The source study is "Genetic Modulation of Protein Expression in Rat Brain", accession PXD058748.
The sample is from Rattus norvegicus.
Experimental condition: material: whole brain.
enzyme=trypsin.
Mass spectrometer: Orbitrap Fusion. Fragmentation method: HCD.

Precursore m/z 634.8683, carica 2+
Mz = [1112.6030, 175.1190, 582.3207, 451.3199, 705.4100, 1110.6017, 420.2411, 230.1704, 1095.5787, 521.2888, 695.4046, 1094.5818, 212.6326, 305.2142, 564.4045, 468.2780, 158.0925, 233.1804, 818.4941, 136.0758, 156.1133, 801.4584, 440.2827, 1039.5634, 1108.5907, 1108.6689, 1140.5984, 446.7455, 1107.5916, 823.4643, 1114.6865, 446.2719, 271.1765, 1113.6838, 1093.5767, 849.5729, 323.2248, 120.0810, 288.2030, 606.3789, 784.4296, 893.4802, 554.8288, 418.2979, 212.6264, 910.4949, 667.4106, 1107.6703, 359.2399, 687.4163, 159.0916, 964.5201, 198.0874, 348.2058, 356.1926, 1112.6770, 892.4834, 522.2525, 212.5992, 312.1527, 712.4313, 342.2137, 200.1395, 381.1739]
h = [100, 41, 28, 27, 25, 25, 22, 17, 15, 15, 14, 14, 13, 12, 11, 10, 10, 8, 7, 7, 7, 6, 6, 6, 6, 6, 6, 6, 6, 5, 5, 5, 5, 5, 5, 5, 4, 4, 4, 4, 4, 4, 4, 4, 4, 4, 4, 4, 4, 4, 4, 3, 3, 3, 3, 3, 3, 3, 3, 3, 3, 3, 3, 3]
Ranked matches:
1. [+304.2071]-YNLQSALR (99%)
Mass error: +0.9 ppm; Intensity explained: 30%; Bond coverage: 7 of 7; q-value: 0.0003; Order taken from the database: none
Fragment ions:
136.0758,imm. Y
158.0925,y(1)-NH3
175.1190,y(1)
271.1765,y(2)-NH3
288.2030,y(2)
305.2142,intact tag
342.2137,y(3)-NH3
356.1926,internal NLQ
359.2399,y(3)
440.2827,a(1)
446.2719,y(4)
468.2780,b(1)
582.3207,b(2)
667.4106,a(3)
687.4163,y(6)
695.4046,b(3)
784.4296,y(7)-NH3
801.4584,y(7)
823.4643,b(4)
892.4834,b(5)-H2O
910.4949,b(5)